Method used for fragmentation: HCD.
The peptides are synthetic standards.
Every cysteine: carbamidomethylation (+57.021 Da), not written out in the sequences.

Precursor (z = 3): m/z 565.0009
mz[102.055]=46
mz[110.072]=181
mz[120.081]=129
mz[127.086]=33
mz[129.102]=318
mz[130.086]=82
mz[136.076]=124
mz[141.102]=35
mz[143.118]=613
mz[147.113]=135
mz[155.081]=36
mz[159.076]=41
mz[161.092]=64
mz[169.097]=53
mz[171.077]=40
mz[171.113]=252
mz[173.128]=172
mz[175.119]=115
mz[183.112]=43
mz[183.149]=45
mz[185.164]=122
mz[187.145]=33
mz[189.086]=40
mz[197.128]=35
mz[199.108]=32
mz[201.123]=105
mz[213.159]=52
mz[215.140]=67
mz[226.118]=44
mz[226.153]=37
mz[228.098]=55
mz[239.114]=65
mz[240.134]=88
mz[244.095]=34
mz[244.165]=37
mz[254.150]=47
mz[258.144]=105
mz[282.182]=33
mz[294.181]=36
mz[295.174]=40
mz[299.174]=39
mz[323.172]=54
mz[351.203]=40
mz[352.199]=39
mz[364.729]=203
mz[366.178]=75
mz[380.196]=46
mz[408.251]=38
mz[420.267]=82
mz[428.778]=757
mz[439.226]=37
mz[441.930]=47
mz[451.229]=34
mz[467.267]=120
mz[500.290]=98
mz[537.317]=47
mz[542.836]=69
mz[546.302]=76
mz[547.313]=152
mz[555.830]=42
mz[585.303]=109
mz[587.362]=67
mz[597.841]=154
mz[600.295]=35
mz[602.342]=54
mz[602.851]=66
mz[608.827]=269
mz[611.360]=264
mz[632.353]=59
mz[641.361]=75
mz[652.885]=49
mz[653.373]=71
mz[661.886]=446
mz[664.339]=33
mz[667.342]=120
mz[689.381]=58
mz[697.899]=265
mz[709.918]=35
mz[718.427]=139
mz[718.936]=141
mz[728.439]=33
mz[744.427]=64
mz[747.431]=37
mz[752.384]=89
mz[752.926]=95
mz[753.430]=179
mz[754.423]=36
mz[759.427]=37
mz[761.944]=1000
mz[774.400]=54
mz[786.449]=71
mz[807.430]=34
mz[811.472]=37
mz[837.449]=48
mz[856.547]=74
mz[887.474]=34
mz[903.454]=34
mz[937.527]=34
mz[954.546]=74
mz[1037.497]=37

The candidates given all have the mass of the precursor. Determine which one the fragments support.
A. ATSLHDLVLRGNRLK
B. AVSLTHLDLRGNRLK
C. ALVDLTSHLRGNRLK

B, which is AVSLTHLDLRGNRLK. Ion matches (b and y): 7 for A, 14 for B and 7 for C.

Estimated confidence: 0.99
Fragment assignments:
| m/z | ion |
|---|---|
| 110.072 | imm(H) |
| 129.102 | y1-18 |
| 130.086 | y1-17 |
| 143.118 | a2 |
| 147.113 | y1 |
| 171.113 | b2 |
| 173.128 | SL-28 internal |
| 183.112 | SL-18 internal |
| 187.145 | LT-28 internal |
| 197.128 | LT-18 internal |
| 201.123 | SL internal |
| 215.140 | LT internal |
| 239.114 | TH internal |
| 240.134 | b3-18 |
| 258.144 | b3 |
| 294.181 | y5^2 |
| 352.199 | LTH internal |
| 366.178 | HLD internal |
| 420.267 | y7-17^2 |
| 428.778 | y7^2 |
| 542.836 | y9^2 |
| 587.362 | y5 |
| 602.851 | y10-17^2 |
| 611.360 | y10^2 |
| 652.885 | y11-18^2 |
| 653.373 | y11-17^2 |
| 661.886 | y11^2 |
| 709.918 | y12-17^2 |
| 718.427 | y12^2 |
| 753.430 | y13-17^2 |
| 761.944 | y13^2 |
| 811.472 | y14^2 |
| 837.449 | b8 |
| 856.547 | y7 |
| 954.546 | y8-17 |